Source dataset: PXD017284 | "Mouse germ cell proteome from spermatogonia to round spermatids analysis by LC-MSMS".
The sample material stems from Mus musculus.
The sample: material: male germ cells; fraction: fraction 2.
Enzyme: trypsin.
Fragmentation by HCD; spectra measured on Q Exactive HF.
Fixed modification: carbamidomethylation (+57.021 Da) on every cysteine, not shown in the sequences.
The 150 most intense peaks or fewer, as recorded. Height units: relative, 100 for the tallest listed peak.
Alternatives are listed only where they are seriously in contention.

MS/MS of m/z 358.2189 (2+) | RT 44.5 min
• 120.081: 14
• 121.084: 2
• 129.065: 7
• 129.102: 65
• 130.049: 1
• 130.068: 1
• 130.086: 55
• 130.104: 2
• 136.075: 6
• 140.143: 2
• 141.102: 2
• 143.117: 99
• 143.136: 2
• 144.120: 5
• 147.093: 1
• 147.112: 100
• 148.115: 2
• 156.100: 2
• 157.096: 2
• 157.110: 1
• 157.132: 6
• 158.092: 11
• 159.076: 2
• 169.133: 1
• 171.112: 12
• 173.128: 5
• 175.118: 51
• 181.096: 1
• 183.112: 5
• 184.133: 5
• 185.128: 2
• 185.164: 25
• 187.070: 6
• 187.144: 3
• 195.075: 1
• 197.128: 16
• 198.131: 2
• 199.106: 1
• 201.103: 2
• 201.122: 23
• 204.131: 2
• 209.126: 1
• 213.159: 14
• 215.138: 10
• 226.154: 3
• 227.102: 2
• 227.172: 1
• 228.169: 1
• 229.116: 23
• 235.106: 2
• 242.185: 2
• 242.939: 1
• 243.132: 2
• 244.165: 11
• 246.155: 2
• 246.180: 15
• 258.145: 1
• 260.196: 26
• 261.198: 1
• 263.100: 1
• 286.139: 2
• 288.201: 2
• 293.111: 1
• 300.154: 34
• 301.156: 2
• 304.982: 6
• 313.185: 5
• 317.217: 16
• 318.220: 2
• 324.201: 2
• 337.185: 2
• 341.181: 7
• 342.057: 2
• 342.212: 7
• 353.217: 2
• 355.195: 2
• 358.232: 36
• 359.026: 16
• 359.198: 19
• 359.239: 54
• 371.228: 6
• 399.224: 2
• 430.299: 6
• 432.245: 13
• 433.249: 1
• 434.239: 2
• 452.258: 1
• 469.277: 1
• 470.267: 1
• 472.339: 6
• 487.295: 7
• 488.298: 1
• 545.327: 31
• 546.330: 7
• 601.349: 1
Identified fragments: 147.112: y1, 246.180: y2, 317.217: y3, 432.245: y4, 545.327: y5, 171.112: b2, 399.224: b4, 129.102: y1-H2O, 130.086: y1-NH3, 228.169: y2-H2O, 143.117: a2, 371.228: a4, 159.076: int(DA-CO), 187.070: int(DA), 201.122: int(LD-CO), 229.116: int(LD), 286.139: int(DAV), 300.154: int(LDA), 144.120: a2 13C, 148.115: y1 13C, 301.156: int(LDA) 13C, 318.220: y3 13C, 433.249: y4 13C, 546.330: y5 13C
Possible identities:
#1 GILDAVK: likely
Precursor neutral mass: 714.423 Da